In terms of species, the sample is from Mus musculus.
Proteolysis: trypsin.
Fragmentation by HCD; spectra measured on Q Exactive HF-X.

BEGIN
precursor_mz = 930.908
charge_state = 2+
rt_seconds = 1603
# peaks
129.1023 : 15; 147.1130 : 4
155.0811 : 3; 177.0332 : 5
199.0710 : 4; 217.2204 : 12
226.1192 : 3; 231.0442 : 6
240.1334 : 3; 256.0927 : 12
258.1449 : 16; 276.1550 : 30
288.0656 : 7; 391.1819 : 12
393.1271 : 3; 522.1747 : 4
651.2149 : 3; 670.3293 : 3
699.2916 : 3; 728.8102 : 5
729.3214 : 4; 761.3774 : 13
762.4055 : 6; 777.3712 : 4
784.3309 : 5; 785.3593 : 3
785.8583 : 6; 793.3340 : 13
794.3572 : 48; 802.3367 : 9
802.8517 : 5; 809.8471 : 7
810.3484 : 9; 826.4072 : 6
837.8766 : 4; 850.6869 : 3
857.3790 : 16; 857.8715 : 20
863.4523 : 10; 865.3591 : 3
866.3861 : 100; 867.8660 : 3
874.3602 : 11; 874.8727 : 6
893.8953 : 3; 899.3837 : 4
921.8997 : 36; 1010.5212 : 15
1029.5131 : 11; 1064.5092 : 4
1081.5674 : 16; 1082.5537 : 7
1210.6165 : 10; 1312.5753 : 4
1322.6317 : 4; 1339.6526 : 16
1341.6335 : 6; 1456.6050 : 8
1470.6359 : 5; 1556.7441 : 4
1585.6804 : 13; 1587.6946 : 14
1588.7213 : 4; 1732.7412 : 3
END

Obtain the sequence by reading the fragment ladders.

In neutral form, the 2+ precursor at m/z 930.908 has a mass of 1859.801 Da.

y series read C-terminus first; origin at water plus a proton (19.018):
y1 147.1130: +128.0952 = K
y2 276.1550: +129.0420 = E
y3 391.1819: +115.0269 = D
y? 762.4055: +371.2236 = an open gap
y? 863.4523: +101.0468 = T
y? 1010.5212: +147.0689 = F
y? 1081.5674: +71.0462 = A
y? 1210.6165: +129.0491 = E
y? 1339.6526: +129.0361 = E
Subtracting the last y ion from MH+: 521.16 = an open gap

With a proton (1.007) as the starting point, the b ladder from the N-terminus reads:
b? 522.1747: +521.1674 = an open gap
b? 651.2149: +129.0402 = E
b? 1470.6359: +819.4210 = an open gap
b? 1585.6804: +115.0445 = D
Beyond the last b ion, up to the whole peptide (MH+, less water): 257.12 = a gap consistent with A + W, or E + K, or E + Q

Together the steps give {521.1674}EEAFT{371.2236}DEK, with each open stretch written as its mass.

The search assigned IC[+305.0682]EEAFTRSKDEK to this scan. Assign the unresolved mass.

521.1674: IC[+305.0682], 521.161 by calculation
371.2236: RSK, 371.228 by calculation
The peptide's calculated mass is 1859.803 Da.

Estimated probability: 90%
Matched peaks: y1-H2O 129.1023 | y1 147.1130 | y2-H2O 258.1449 | y2 276.1550 | y3 391.1819 | b2 522.1747 | b3 651.2149 | y11²⁺ 670.3293 | y6 762.4055 | b11-H2O²⁺ 784.3309 | b11²⁺ 793.3340 | b12²⁺ 857.8715 | y7 863.4523 | y12-H2O²⁺ 865.3591 | y12²⁺ 874.3602 | p-H2O²⁺ 921.8997 | y8 1010.5212 | y9 1081.5674 | y10 1210.6165 | y11-NH3 1322.6317 | y11 1339.6526 | b10 1470.6359 | b11 1585.6804